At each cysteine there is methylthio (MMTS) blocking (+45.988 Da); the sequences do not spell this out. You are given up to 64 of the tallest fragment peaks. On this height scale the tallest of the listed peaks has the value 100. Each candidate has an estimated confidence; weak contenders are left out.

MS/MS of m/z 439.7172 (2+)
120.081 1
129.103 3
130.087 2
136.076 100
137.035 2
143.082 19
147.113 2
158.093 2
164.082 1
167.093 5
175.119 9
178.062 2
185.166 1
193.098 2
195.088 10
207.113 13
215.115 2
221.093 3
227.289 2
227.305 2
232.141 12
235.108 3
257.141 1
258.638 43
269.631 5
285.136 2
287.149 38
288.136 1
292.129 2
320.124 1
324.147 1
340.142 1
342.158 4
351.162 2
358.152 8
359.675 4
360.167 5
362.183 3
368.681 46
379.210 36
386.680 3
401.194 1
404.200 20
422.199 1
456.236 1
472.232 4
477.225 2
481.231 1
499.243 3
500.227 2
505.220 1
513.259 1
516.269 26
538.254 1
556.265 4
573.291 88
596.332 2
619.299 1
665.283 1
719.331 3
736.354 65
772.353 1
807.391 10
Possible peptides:
1) AAYGHFGR | very strong
Chemical formula: C40H55N13O10 | Calculated monoisotopic mass: 877.4195 Da | Mass error: +0.4 ppm | Explained intensity: 92% | Measured neutral mass: 877.420 Da | Cleavage: one end was not made by the enzyme | Order not shown by the fragments: none
Fragment annotation: 175.12 is y1+ +R | 232.14 is y2+ +G | 379.21 is y3+ +F | 516.27 is y4+ +H | 258.64 is y4++ | 573.29 is y5+ +G | 287.15 is y5++ | 736.35 is y6+ +Y | 368.68 is y6++ | 807.39 is y7+ +A | 404.20 is y7++ | 143.08 is b2+ +AA | 500.23 is b5+ +YGH | 324.15 is b6++ +F | 158.09 is y1-NH3+ | 215.12 is y2-NH3+ | 362.18 is y3-NH3+ | 499.24 is y4-NH3+ | 556.27 is y5-NH3+ | 719.33 is y6-NH3+ | 360.17 is y6-NH3++ | 288.14 is b3-H2O+ | 472.23 is a5+ | 167.09 is int GH-CO | 193.10 is int YG-CO | 195.09 is int GH | 207.11 is int AY-CO | 221.09 is int YG | 235.11 is int AY | 257.14 is int HF-CO | 285.14 is int HF | 292.13 is int AYG | 342.16 is int GHF | 358.15 is int YGH | 505.22 is int YGHF | 120.08 is Imm-F | 136.08 is Imm-Y

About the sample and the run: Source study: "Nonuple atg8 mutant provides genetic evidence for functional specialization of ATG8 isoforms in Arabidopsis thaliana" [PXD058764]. Organism of origin: Arabidopsis thaliana. Recorded for this sample: strain: Col-0; material: seedlings, 7-day-old; extract: streptavidin pull-down of biotinylated proteins, on-bead trypsin digest. Enzyme used for proteolysis: trypsin. Instrument: Orbitrap Exploris 480 (fragmentation by HCD).